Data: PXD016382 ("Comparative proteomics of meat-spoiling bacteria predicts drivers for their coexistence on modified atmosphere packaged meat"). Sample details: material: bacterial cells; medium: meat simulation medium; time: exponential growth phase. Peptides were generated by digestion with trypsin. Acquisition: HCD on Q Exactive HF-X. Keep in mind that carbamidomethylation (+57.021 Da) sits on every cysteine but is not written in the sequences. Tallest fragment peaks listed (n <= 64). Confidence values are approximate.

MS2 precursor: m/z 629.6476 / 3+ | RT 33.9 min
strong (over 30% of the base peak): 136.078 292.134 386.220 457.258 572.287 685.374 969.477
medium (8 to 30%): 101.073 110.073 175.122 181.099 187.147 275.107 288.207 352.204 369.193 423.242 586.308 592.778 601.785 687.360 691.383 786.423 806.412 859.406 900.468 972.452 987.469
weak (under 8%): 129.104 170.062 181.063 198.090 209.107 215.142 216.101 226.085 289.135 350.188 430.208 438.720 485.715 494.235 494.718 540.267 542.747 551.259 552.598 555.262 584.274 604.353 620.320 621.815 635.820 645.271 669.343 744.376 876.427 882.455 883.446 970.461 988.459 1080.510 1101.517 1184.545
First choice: TIHAYTGDQNTLDAPNR
ID confidence: 99%
Mods: none
Calculated mass: 1885.8919 Da
Intensity explained: 65%
Bond coverage: 14 of 16
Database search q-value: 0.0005
Observed mass: 1885.921 Da
Cleavage: one end was not made by the enzyme
Order not shown by the fragments: T1-I2, P15-N16
Interpreted peaks:
| m/z | ion |
|---|---|
| 101.073 | immonium Q |
| 110.073 | immonium H |
| 136.078 | immonium Y |
| 175.122 | y1 |
| 187.147 | a2 |
| 198.090 | int(NT-H2O) |
| 209.107 | int(HA) |
| 215.142 | b2 |
| 216.101 | int(NT) |
| 352.204 | b3 |
| 369.193 | y3-NH3 |
| 386.220 | y3 |
| 423.242 | b4 |
| 430.208 | b8^2 |
| 457.258 | y4 |
| 494.235 | b9^2 |
| 542.747 | b10-NH3^2 |
| 551.259 | b10^2 |
| 555.262 | y5-NH3 |
| 572.287 | y5 |
| 586.308 | b5 |
| 592.778 | b11-H2O^2 |
| 601.785 | b11^2 |
| 669.343 | b6-H2O |
| 685.374 | y6 |
| 687.360 | b6 |
| 744.376 | b7 |
| 786.423 | y7 |
| 859.406 | b8 |
| 882.455 | y8-H2O |
| 883.446 | y8-NH3 |
| 900.468 | y8 |
| 987.469 | b9 |
| 1101.517 | b10 |
| 1184.545 | b11-H2O |